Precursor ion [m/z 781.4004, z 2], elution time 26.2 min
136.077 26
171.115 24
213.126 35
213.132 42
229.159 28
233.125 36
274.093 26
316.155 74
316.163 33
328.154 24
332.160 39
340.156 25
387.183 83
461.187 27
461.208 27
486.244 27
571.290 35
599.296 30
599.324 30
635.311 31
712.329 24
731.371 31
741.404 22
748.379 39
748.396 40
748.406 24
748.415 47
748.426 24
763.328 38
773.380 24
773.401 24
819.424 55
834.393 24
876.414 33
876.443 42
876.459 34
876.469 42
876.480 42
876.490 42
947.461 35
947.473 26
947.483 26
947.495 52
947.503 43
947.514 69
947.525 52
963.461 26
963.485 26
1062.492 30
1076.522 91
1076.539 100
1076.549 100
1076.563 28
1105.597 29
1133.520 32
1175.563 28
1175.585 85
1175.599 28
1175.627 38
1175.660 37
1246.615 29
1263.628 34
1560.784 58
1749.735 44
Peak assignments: 136.077 = imm Y; 316.155 = b3; 332.160 = internal-APY; 387.183 = b4; 731.371 = y6-NH3; 748.396 = y6; 819.424 = y7; 876.459 = y8; 947.495 = y9; 1076.539 = y10; 1175.599 = y11
Sequence: SDLAVEAGAPYAERL [very high]
Intensity explained: 22%
Bonds covered: 7 of 14
Taxon: Homo sapiens

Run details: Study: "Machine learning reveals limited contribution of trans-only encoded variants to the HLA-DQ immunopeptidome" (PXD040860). Source organism: Homo sapiens. Conditions of this sample: run type: fraction series; strain: IHW09043; material: HLA-homozygous B lymphoblastoid cells; medium: RPMI with 15% fetal bovine serum and sodium pyruvate; extract: HLA-DQ-bound peptides (SPVL3 antibody affinity eluate); fraction: RP-HPLC fraction 21. Data were acquired on peptides that had not been treated with a protease. Mass spectrometer: TripleTOF 5600.